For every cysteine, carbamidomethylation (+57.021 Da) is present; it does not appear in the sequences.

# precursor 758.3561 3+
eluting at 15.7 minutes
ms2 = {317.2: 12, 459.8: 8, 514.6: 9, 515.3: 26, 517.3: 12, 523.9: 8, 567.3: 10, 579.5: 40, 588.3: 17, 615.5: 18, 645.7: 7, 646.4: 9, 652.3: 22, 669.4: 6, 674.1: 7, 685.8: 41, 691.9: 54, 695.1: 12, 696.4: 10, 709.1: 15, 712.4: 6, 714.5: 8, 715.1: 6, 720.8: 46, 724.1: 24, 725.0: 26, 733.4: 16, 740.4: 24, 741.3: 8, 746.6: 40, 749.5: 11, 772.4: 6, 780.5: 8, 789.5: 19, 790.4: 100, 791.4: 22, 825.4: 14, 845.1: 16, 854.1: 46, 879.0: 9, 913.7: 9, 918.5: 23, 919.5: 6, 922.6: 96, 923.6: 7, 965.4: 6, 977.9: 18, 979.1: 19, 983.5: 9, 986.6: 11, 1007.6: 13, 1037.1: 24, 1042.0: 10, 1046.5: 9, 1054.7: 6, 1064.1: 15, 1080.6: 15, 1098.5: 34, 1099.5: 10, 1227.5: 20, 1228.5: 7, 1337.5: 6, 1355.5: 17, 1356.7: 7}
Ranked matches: {"LSTQHEESADEQKGSEAEGLK": 0.99}
Molecular formula: C92H149N27O40 | Monoisotopic mass: 2272.0455 Da | Error: +0.4 ppm | Precursor neutral mass: 2272.046 Da
Fragment annotation: y3 = 317.2; y9(2+) = 459.8; y5 = 517.3; y10(2+) = 523.9; b5 = 567.3; y11-H2O(2+) = 579.5; y11(2+) = 588.3; y17(3+) = 615.5; y12(2+) = 645.7; y6 = 646.4; b12-H2O(2+) = 669.4; y19(3+) = 691.9; y20(3+) = 720.8; y14(2+) = 725.0; y7 or b13-H2O(2+) = 733.4; y8-H2O = 772.4; y15-H2O(2+) = 780.5; y15(2+) = 789.5; y8 = 790.4; y8+i = 791.4; b7 = 825.4; y16(2+) = 854.1; b16(2+) = 879.0; y9 = 918.5; y9+i = 919.5; y17(2+) = 922.6; b9-H2O = 965.4; b18(2+) = 979.1; b9 = 983.5; y18(2+) = 986.6; b19(2+) = 1007.6; y19(2+) = 1037.1; y10 = 1046.5; b20(2+) = 1064.1; y20(2+) = 1080.6; b10 = 1098.5; b10+i = 1099.5; b11 = 1227.5; b11+i = 1228.5; b12-H2O = 1337.5; b12 = 1355.5; b12+i = 1356.7

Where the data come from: The sample: run type: standard; material: synthetic tryptic peptide pool. MS instrument: Orbitrap Fusion ETD | fragmentation: CID. Fragment m/z values are accurate only to about 0.5. Material: synthetic peptides.